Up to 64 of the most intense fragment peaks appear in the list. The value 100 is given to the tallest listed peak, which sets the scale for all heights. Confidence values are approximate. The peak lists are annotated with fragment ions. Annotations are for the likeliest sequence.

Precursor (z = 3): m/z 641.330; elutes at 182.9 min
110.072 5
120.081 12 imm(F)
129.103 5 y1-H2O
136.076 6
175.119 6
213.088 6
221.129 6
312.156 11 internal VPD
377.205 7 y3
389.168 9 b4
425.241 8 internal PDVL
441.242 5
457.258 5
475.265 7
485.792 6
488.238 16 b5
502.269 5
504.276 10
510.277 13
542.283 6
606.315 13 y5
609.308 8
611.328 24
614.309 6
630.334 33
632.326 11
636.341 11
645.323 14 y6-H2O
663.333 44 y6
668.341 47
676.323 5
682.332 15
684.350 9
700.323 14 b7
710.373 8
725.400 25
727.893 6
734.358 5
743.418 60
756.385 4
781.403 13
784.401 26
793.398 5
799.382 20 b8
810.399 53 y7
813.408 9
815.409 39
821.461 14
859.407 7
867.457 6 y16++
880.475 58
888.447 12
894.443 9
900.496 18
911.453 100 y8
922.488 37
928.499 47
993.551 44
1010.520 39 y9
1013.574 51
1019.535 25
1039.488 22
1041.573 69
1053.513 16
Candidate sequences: {"STAEVPDVLVTFGTQTEK": "secure"}
Molecular formula: C84H136N20O31
Cleavages seen: 11 of 17
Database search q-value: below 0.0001
Source protein: Uncharacterized protein (TGRH88_002590, A0A7J6KEB1)
Residues: 84-101
Organism: Toxoplasma gondii
Stretches of unproven order: S1-T2, A3-E4, P6-D7, T14-Q15, T16-K18

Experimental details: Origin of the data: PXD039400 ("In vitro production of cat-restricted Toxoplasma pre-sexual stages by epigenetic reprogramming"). Species in the dataset: Homo sapiens and Toxoplasma gondii RH. Sample conditions: strain: RH AP2XII-1 mAID / AP2XI-2 mAID; material: infected human foreskin fibroblast cells; genotype: AP2XII-1 and AP2XI-2 conditional double knockdown (auxin-inducible degron); treatment: indole-3-acetic acid (AP2 depletion); time: 48 h; medium: DMEM with 10% fetal bovine serum. The protease here was trypsin. The data come from Q Exactive HF.